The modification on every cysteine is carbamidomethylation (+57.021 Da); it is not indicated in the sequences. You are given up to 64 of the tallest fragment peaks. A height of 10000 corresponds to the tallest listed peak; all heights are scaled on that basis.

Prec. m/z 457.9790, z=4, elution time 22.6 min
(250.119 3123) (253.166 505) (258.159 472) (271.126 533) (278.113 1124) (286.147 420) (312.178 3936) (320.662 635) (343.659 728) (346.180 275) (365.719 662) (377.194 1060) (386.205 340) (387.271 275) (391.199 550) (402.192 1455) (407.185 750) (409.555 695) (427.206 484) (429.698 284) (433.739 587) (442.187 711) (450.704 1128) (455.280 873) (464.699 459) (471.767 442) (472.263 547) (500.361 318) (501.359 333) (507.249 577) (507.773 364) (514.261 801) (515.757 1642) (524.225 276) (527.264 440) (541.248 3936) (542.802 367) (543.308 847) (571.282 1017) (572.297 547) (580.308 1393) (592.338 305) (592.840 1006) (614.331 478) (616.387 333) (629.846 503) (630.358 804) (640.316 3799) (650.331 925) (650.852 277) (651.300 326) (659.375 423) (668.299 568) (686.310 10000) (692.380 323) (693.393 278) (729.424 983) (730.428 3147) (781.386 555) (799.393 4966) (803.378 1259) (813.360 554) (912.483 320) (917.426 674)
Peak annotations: {"b6": 686.310, "b7": 799.393, "y2": 312.178, "y4": 541.248, "y5": 640.316, "internal NY-28": 250.119, "y8(2+)": 515.757, "y6(2+)": 402.192, "y6": 803.378, "y7-17(2+)": 450.704, "internal NY": 278.113, "b5": 571.282, "b4": 514.261, "b6(2+)": 343.659, "y7": 917.426, "y5(2+)": 320.662, "y8-17(2+)": 507.249, "b6-18": 668.299, "b7-18": 781.386, "b7-18(2+)": 391.199, "y9(2+)": 572.297, "y4(2+)": 271.126, "b2-17": 253.166, "y3": 427.206, "b5(2+)": 286.147, "b8": 912.483, "y4-17": 524.225}
Candidates:
* LREDGDLLNYVNDHR 0.99
Modifications: none; Calculated monoisotopic mass: 1827.8864 Da; Cleavages seen: 10 of 14; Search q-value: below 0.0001; Observed mass: 1827.887 Da; Residues whose order the peaks leave open: L1-D4, H14-R15

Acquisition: Organism(s): Myxococcus xanthus DK 1622. Recorded for this sample: strain: DK1622 background; material: cells. Proteins were digested with trypsin. Instrument: Orbitrap Exploris 480 (fragmentation by HCD).